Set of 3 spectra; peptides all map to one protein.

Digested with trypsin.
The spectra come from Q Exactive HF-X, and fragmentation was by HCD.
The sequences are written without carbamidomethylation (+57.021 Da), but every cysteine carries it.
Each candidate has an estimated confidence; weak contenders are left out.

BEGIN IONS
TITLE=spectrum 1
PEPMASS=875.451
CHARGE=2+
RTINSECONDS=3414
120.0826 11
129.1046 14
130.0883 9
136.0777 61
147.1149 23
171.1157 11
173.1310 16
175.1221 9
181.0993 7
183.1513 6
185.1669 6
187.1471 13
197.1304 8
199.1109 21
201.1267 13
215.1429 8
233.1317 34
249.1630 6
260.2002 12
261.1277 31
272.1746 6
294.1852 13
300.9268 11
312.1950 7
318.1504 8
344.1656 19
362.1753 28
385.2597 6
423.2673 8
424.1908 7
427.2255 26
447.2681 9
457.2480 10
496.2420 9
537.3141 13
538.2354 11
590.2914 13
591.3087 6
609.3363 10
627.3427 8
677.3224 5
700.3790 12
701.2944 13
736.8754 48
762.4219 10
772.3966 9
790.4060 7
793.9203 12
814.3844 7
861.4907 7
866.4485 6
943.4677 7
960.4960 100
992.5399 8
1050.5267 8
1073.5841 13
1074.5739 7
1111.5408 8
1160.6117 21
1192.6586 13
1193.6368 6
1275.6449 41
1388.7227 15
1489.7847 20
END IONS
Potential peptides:
* YPTIDSLPYYNYIK 0.99
Assigned peaks:
129.1046,y(1)-H2O
130.0883,y(1)-NH3
136.0777,Y immonium
147.1149,y(1)
171.1157,int. PT-CO
173.1310,int. SL-CO
181.0993,int. PT-H2O
187.1471,int. TI-CO
197.1304,int. TI-H2O
199.1109,int. PT
201.1267,int. SL
215.1429,int. TI
233.1317,a(2)
260.2002,y(2)
261.1277,b(2)
294.1852,int. PTI-H2O
312.1950,int. PTI
344.1656,b(3)-H2O
362.1753,b(3)
423.2673,y(3)
424.1908,int. PYY
427.2255,int. PTID
457.2480,b(4)-H2O
537.3141,y(4)
538.2354,int. PYYN
590.2914,b(5)
627.3427,int. PTIDSL
677.3224,b(6)
700.3790,y(5)
736.8754,y(12)-NH3 2+
772.3966,b(7)-H2O
790.4060,b(7)
793.9203,y(13) 2+
814.3844,int. PYYNYI
866.4485,parent-H2O 2+
943.4677,y(7)-NH3
960.4960,y(7)
1050.5267,b(9)
1073.5841,y(8)
1160.6117,y(9)
1275.6449,y(10)
1388.7227,y(11)
1489.7847,y(12)

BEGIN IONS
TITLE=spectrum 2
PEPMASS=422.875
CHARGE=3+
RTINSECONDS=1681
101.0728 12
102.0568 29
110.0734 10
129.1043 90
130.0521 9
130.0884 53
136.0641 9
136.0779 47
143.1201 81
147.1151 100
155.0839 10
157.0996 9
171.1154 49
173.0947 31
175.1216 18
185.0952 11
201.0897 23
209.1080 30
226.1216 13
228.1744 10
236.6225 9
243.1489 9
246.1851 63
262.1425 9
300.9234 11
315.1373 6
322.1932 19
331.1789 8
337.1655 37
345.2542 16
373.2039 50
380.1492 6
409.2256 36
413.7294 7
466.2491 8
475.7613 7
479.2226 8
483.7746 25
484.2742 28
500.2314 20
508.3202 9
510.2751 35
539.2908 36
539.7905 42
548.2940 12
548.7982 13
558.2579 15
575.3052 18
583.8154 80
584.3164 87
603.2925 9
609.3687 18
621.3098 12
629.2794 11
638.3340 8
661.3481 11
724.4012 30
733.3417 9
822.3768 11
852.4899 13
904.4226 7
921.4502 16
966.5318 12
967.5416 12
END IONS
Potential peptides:
* AHQYEQTSFR 0.99
Assigned peaks:
101.0728,Q immonium
102.0568,E immonium
110.0734,H immonium
136.0779,Y immonium
175.1216,y(1)
209.1080,b(2)
315.1373,b(5) 2+
322.1932,y(2)
337.1655,b(3)
409.2256,y(3)
500.2314,b(4)
510.2751,y(4)
621.3098,y(5)-NH3
629.2794,b(5)
638.3340,y(5)
Another precursor seems to contribute: VAENKDTYVVK/3 at m/z 422.57, with y(1) 147.1151, b(2) 171.1154, y(2) 246.1851, y(3) 345.2542, y(4) 508.3202, y(5) 609.3687, y(6) 724.4012, y(7) 852.4899, b(8) 921.4502

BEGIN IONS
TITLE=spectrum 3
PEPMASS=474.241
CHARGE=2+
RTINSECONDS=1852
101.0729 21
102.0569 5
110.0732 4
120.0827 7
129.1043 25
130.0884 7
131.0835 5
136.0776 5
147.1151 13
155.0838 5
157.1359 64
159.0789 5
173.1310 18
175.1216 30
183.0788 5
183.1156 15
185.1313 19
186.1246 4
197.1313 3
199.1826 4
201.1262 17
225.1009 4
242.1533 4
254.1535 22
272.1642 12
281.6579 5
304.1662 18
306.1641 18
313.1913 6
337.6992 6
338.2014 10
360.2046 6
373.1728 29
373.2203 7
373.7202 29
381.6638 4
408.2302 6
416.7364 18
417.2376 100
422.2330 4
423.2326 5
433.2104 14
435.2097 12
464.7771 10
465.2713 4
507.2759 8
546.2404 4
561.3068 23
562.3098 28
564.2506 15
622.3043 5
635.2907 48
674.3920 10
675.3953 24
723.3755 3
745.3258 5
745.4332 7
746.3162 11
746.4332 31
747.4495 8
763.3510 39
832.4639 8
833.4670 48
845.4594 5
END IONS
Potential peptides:
* ALQAEEMR 0.99
Assigned peaks:
101.0729,Q immonium
102.0569,E immonium
157.1359,a(2)
175.1216,y(1)
185.1313,b(2)
306.1641,y(2)
313.1913,b(3)
373.1728,y(6)-H2O 2+
435.2097,y(3)
546.2404,y(4)-H2O
564.2506,y(4)
635.2907,y(5)
763.3510,y(6)

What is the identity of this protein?
ATP-dependent helicase/nuclease subunit A (addA, A0A291KE63, Brochothrix thermosphacta).

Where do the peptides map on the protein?
YPTIDSLPYYNYIK (226-239), AHQYEQTSFR (768-777), ALQAEEMR (879-886).

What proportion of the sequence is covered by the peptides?
covered=32; length=1243 residues; coverage=3%